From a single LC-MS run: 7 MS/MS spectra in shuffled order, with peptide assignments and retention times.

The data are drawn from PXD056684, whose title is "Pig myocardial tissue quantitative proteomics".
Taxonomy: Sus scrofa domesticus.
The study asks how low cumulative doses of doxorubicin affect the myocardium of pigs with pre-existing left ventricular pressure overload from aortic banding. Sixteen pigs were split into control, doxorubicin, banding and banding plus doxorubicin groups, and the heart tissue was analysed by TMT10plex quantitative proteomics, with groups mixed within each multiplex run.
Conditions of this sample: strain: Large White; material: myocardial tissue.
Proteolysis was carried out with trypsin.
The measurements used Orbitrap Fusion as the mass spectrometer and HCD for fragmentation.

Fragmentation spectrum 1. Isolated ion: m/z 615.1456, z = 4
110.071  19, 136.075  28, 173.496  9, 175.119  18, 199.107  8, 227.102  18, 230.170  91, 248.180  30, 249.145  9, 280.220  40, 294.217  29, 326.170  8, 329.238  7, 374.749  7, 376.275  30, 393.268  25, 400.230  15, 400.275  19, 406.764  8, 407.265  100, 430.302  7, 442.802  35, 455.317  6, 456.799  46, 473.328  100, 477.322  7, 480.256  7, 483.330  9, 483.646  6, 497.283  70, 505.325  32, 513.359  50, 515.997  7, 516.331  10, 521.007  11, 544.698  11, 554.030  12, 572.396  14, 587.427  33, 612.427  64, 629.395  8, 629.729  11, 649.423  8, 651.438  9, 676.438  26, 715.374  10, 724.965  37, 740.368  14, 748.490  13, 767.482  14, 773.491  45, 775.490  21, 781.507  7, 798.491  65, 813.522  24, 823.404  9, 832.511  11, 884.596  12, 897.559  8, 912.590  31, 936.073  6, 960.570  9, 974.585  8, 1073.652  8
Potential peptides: {"(tmt)-K(tmt)PEPPPVK(tmt)VPEVPK(tmt)": "99%"}
Peak labels:
110.071  19 ?, 136.075  28 ?, 173.496  9 ?, 175.119  18 ?, 199.107  8 ?, 227.102  18 ?, 230.170  91 tag ion, 248.180  30 ?, 249.145  9 ?, 280.220  40 ?, 294.217  29 b1²⁺, 326.170  8 int. VPE, 329.238  7 ?, 374.749  7 ?, 376.275  30 y1, 393.268  25 ?, 400.230  15 ?, 400.275  19 ?, 406.764  8 ?, 407.265  100 b3²⁺, 430.302  7 ?, 442.802  35 ?, 455.317  6 y2-H2O, 456.799  46 ?, 473.328  100 y2, 477.322  7 ?, 480.256  7 ?, 483.330  9 ?, 483.646  6 ?, 497.283  70 ?, 505.325  32 ?, 513.359  50 ?, 515.997  7 ?, 516.331  10 ?, 521.007  11 b8³⁺, 544.698  11 ?, 554.030  12 b9³⁺, 572.396  14 y3, 587.427  33 b1, 612.427  64 ?, 629.395  8 b11³⁺, 629.729  11 b11³⁺+i, 649.423  8 ?, 651.438  9 int. PPVK(tmt), 676.438  26 ?, 715.374  10 ?, 724.965  37 ?, 740.368  14 ?, 748.490  13 int. PPPVK(tmt), 767.482  14 ?, 773.491  45 ?, 775.490  21 ?, 781.507  7 ?, 798.491  65 y5, 813.522  24 b3, 823.404  9 ?, 832.511  11 ?, 884.596  12 ?, 897.559  8 y6, 912.590  31 ?, 936.073  6 y13²⁺, 960.570  9 ?, 974.585  8 ?, 1073.652  8 ?
tR = 81.9 min

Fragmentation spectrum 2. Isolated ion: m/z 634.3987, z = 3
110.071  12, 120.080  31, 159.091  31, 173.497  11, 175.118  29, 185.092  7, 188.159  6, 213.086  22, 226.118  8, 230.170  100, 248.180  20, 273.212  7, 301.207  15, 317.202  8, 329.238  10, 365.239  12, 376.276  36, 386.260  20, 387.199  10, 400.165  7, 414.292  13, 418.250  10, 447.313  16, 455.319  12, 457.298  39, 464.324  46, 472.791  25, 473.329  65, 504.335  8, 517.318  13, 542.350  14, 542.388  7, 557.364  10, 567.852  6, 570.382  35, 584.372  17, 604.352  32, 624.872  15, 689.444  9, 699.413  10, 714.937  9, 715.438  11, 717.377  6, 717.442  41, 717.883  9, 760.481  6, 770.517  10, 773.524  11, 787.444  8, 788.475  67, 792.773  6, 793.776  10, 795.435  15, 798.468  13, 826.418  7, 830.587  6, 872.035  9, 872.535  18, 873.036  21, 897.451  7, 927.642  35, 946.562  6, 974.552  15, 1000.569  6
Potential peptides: {"(tmt)-STVSLAWPK(tmt)PK(tmt)": "99%"}
Peak labels:
110.071  12 ?, 120.080  31 ?, 159.091  31 immonium W, 173.497  11 ?, 175.118  29 ?, 185.092  7 ?, 188.159  6 ?, 213.086  22 ?, 226.118  8 ?, 230.170  100 tag ion, 248.180  20 ?, 273.212  7 ?, 301.207  15 ?, 317.202  8 b1, 329.238  10 ?, 365.239  12 ?, 376.276  36 y1, 386.260  20 ?, 387.199  10 ?, 400.165  7 ?, 414.292  13 ?, 418.250  10 b2, 447.313  16 ?, 455.319  12 y2-H2O, 457.298  39 ?, 464.324  46 y4²⁺, 472.791  25 ?, 473.329  65 y2, 504.335  8 ?, 517.318  13 b3, 542.350  14 ?, 542.388  7 ?, 557.364  10 y5²⁺, 567.852  6 ?, 570.382  35 ?, 584.372  17 y6-NH3²⁺, 604.352  32 b4, 624.872  15 ?, 689.444  9 a5, 699.413  10 ?, 714.937  9 b9²⁺, 715.438  11 b9²⁺+i, 717.377  6 ?, 717.442  41 b5, 717.883  9 ?, 760.481  6 a6, 770.517  10 ?, 773.524  11 ?, 787.444  8 ?, 788.475  67 b6, 792.773  6 ?, 793.776  10 ?, 795.435  15 ?, 798.468  13 ?, 826.418  7 ?, 830.587  6 y3, 872.035  9 ?, 872.535  18 ?, 873.036  21 ?, 897.451  7 ?, 927.642  35 y4, 946.562  6 a7, 974.552  15 b7, 1000.569  6 ?
tR = 98.6 min

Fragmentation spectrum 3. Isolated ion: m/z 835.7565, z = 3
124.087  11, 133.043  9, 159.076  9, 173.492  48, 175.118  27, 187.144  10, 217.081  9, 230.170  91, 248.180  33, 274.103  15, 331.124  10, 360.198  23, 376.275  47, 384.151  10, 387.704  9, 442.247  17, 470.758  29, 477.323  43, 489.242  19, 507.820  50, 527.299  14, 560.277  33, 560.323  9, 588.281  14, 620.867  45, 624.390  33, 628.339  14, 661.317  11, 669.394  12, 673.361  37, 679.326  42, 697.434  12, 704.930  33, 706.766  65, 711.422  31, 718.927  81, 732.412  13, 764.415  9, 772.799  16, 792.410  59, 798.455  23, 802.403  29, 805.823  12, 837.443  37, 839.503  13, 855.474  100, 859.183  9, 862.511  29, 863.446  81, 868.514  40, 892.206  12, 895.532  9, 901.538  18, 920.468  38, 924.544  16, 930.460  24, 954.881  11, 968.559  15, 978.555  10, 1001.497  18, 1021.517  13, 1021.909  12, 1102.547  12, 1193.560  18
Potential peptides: {"(tmt)-SC(cam)TTLAGTGDAGDTIGSSFTK(tmt)": "99%"}
Peak labels:
124.087  11 ?, 133.043  9 immonium C(cam), 159.076  9 ?, 173.492  48 ?, 175.118  27 ?, 187.144  10 ?, 217.081  9 ?, 230.170  91 tag ion, 248.180  33 ?, 274.103  15 int. TGD, 331.124  10 int. GTGD, 360.198  23 ?, 376.275  47 y1, 384.151  10 ?, 387.704  9 ?, 442.247  17 ?, 470.758  29 ?, 477.323  43 y2, 489.242  19 ?, 507.820  50 ?, 527.299  14 ?, 560.277  33 ?, 560.323  9 ?, 588.281  14 ?, 620.867  45 ?, 624.390  33 y3, 628.339  14 ?, 661.317  11 b4-H2O, 669.394  12 ?, 673.361  37 ?, 679.326  42 b4, 697.434  12 ?, 704.930  33 ?, 706.766  65 ?, 711.422  31 y4, 718.927  81 ?, 732.412  13 ?, 764.415  9 a5, 772.799  16 ?, 792.410  59 b5, 798.455  23 y5, 802.403  29 ?, 805.823  12 ?, 837.443  37 ?, 839.503  13 ?, 855.474  100 y6, 859.183  9 ?, 862.511  29 ?, 863.446  81 b6, 868.514  40 ?, 892.206  12 ?, 895.532  9 ?, 901.538  18 ?, 920.468  38 b7, 924.544  16 ?, 930.460  24 ?, 954.881  11 ?, 968.559  15 y7, 978.555  10 ?, 1001.497  18 ?, 1021.517  13 b8, 1021.909  12 ?, 1102.547  12 ?, 1193.560  18 b10
tR = 116.7 min

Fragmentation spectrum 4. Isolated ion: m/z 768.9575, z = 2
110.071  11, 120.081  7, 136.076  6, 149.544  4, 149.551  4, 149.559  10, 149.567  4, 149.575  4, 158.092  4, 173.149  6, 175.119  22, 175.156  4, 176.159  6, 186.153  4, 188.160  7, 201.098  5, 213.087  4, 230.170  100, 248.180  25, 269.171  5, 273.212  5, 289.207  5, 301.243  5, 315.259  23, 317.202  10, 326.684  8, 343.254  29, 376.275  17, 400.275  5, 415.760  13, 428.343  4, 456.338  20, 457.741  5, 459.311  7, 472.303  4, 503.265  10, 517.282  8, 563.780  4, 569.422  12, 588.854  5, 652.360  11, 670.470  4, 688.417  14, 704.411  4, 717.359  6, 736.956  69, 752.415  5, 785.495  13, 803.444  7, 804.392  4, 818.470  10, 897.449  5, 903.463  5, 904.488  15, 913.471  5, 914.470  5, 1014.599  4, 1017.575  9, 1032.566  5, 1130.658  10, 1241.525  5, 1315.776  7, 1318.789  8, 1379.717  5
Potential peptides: {"(tmt)-ILITDTQM(ox)K(tmt)": "99%"}
Peak labels:
110.071  11 ?, 120.081  7 ?, 136.076  6 ?, 149.544  4 ?, 149.551  4 ?, 149.559  10 ?, 149.567  4 ?, 149.575  4 ?, 158.092  4 ?, 173.149  6 ?, 175.119  22 ?, 175.156  4 ?, 176.159  6 ?, 186.153  4 ?, 188.160  7 ?, 201.098  5 ?, 213.087  4 ?, 230.170  100 tag ion, 248.180  25 ?, 269.171  5 ?, 273.212  5 ?, 289.207  5 ?, 301.243  5 ?, 315.259  23 a1, 317.202  10 ?, 326.684  8 ?, 343.254  29 b1, 376.275  17 y1, 400.275  5 ?, 415.760  13 ?, 428.343  4 a2, 456.338  20 b2, 457.741  5 ?, 459.311  7 y2-CH4SO, 472.303  4 ?, 503.265  10 ?, 517.282  8 ?, 563.780  4 ?, 569.422  12 b3, 588.854  5 ?, 652.360  11 ?, 670.470  4 b4, 688.417  14 y4-CH4SO, 704.411  4 ?, 717.359  6 ?, 736.956  69 precursor-CH4SO²⁺, 752.415  5 y4, 785.495  13 b5, 803.444  7 y5-CH4SO, 804.392  4 ?, 818.470  10 ?, 897.449  5 ?, 903.463  5 ?, 904.488  15 y6-CH4SO, 913.471  5 ?, 914.470  5 ?, 1014.599  4 b7, 1017.575  9 y7-CH4SO, 1032.566  5 ?, 1130.658  10 y8-CH4SO, 1241.525  5 ?, 1315.776  7 ?, 1318.789  8 ?, 1379.717  5 ?
Likely interfering peptide: (tmt)-SADVDSVVSGTLR [z=2] - y1 175.12, b3 503.27, b5 717.36, b6 804.39, y8 818.47, b7 903.46, y10 1032.57
tR = 91.5 min

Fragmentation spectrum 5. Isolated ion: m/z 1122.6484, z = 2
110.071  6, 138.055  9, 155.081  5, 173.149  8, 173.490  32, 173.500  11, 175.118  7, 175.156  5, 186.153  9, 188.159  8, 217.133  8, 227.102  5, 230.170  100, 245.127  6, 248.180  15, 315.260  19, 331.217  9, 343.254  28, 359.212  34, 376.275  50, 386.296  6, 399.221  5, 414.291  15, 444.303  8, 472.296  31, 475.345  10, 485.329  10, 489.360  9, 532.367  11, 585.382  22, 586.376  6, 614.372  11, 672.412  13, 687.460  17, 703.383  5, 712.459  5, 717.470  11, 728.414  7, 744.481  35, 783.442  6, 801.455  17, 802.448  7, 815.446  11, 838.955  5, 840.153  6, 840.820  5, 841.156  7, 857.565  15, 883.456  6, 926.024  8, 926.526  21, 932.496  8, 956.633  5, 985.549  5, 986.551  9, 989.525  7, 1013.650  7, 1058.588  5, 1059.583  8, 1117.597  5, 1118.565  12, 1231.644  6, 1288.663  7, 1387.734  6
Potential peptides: {"(tmt)-EIISEMGELGVLGPTIK(tmt)": "99%"}
Peak labels:
110.071  6 ?, 138.055  9 ?, 155.081  5 ?, 173.149  8 ?, 173.490  32 ?, 173.500  11 ?, 175.118  7 ?, 175.156  5 ?, 186.153  9 ?, 188.159  8 ?, 217.133  8 ?, 227.102  5 ?, 230.170  100 tag ion, 245.127  6 ?, 248.180  15 ?, 315.260  19 ?, 331.217  9 a1, 343.254  28 ?, 359.212  34 b1, 376.275  50 y1, 386.296  6 ?, 399.221  5 int. ELGV, 414.291  15 ?, 444.303  8 a2, 472.296  31 b2, 475.345  10 ?, 485.329  10 ?, 489.360  9 y2, 532.367  11 ?, 585.382  22 b3, 586.376  6 ?, 614.372  11 ?, 672.412  13 b4, 687.460  17 y4, 703.383  5 ?, 712.459  5 ?, 717.470  11 ?, 728.414  7 ?, 744.481  35 y5, 783.442  6 b5-H2O, 801.455  17 b5, 802.448  7 ?, 815.446  11 ?, 838.955  5 ?, 840.153  6 ?, 840.820  5 ?, 841.156  7 ?, 857.565  15 y6, 883.456  6 ?, 926.024  8 ?, 926.526  21 ?, 932.496  8 b6, 956.633  5 y7, 985.549  5 ?, 986.551  9 ?, 989.525  7 b7, 1013.650  7 y8, 1058.588  5 ?, 1059.583  8 ?, 1117.597  5 ?, 1118.565  12 b8, 1231.644  6 b9, 1288.663  7 b10, 1387.734  6 b11
tR = 243.5 min

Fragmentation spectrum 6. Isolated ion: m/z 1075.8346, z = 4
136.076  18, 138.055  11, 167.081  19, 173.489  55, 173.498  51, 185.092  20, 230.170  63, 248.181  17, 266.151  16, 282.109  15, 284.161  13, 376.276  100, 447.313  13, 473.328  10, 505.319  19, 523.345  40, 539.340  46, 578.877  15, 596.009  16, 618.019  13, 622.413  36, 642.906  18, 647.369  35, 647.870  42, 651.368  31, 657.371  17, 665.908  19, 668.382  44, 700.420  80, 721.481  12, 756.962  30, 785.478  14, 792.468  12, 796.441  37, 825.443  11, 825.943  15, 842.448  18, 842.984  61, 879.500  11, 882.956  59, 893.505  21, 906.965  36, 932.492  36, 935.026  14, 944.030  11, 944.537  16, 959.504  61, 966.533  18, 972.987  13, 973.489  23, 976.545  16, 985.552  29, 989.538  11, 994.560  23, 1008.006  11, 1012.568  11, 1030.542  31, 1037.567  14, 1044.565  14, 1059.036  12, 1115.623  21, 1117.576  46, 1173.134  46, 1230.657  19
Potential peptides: {"(tmt)-K(tmt)IVTGQAQDLGDTTTLEDPSVISEILSAYQEYK(tmt)": "99%"}
Peak labels:
136.076  18 immonium Y, 138.055  11 ?, 167.081  19 int. PS-H2O, 173.489  55 ?, 173.498  51 ?, 185.092  20 int. PS, 230.170  63 tag ion, 248.181  17 ?, 266.151  16 int. PSV-H2O, 282.109  15 ?, 284.161  13 int. PSV, 376.276  100 y1, 447.313  13 ?, 473.328  10 ?, 505.319  19 ?, 523.345  40 ?, 539.340  46 y2, 578.877  15 b7²⁺, 596.009  16 ?, 618.019  13 ?, 622.413  36 ?, 642.906  18 b8²⁺, 647.369  35 ?, 647.870  42 ?, 651.368  31 ?, 657.371  17 ?, 665.908  19 ?, 668.382  44 y3, 700.420  80 b9²⁺, 721.481  12 ?, 756.962  30 b10²⁺, 785.478  14 b11²⁺, 792.468  12 ?, 796.441  37 y4, 825.443  11 ?, 825.943  15 ?, 842.448  18 ?, 842.984  61 b12²⁺, 879.500  11 ?, 882.956  59 ?, 893.505  21 b13²⁺, 906.965  36 ?, 932.492  36 ?, 935.026  14 b14-H2O²⁺, 944.030  11 b14²⁺, 944.537  16 b14²⁺+i, 959.504  61 y5, 966.533  18 ?, 972.987  13 ?, 973.489  23 ?, 976.545  16 ?, 985.552  29 b15-H2O²⁺, 989.538  11 ?, 994.560  23 b15²⁺, 1008.006  11 ?, 1012.568  11 ?, 1030.542  31 y6, 1037.567  14 ?, 1044.565  14 ?, 1059.036  12 ?, 1115.623  21 b17²⁺, 1117.576  46 y7, 1173.134  46 b18²⁺, 1230.657  19 y8
tR = 286.6 min

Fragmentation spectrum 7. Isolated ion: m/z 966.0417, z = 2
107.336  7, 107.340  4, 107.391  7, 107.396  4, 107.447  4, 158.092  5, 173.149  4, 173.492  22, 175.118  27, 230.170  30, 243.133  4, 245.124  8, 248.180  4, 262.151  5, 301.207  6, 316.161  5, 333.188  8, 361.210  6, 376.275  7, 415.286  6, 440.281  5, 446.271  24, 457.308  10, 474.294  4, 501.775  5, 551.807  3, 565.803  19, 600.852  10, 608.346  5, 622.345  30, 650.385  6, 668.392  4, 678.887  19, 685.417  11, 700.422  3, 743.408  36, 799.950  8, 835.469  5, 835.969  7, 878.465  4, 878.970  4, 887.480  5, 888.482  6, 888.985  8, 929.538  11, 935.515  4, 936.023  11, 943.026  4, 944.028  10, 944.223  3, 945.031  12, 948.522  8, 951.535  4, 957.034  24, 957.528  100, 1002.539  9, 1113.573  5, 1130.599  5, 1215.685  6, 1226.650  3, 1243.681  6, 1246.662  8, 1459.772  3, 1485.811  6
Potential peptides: {"(tmt)-ARVESTEQLIEIASR": "99%"}
Peak labels:
107.336  7 ?, 107.340  4 ?, 107.391  7 ?, 107.396  4 ?, 107.447  4 ?, 158.092  5 y1-NH3, 173.149  4 ?, 173.492  22 ?, 175.118  27 y1, 230.170  30 tag ion, 243.133  4 int. IE, 245.124  8 y2-NH3, 248.180  4 ?, 262.151  5 y2, 301.207  6 b1, 316.161  5 y3-NH3, 333.188  8 y3, 361.210  6 ?, 376.275  7 ?, 415.286  6 ?, 440.281  5 b2-NH3, 446.271  24 y4, 457.308  10 b2, 474.294  4 ?, 501.775  5 b7²⁺, 551.807  3 ?, 565.803  19 b8²⁺, 600.852  10 ?, 608.346  5 ?, 622.345  30 b9²⁺, 650.385  6 ?, 668.392  4 b4-NH3, 678.887  19 b10²⁺, 685.417  11 b4, 700.422  3 ?, 743.408  36 b11²⁺, 799.950  8 b12²⁺, 835.469  5 b13²⁺, 835.969  7 b13²⁺+i, 878.465  4 ?, 878.970  4 ?, 887.480  5 ?, 888.482  6 ?, 888.985  8 ?, 929.538  11 y8, 935.515  4 ?, 936.023  11 ?, 943.026  4 ?, 944.028  10 ?, 944.223  3 ?, 945.031  12 ?, 948.522  8 ?, 951.535  4 ?, 957.034  24 precursor-H2O²⁺, 957.528  100 precursor-NH3²⁺, 1002.539  9 b7, 1113.573  5 b8-NH3, 1130.599  5 b8, 1215.685  6 a9, 1226.650  3 b9-NH3, 1243.681  6 b9, 1246.662  8 y11, 1459.772  3 ?, 1485.811  6 b11
tR = 90.4 min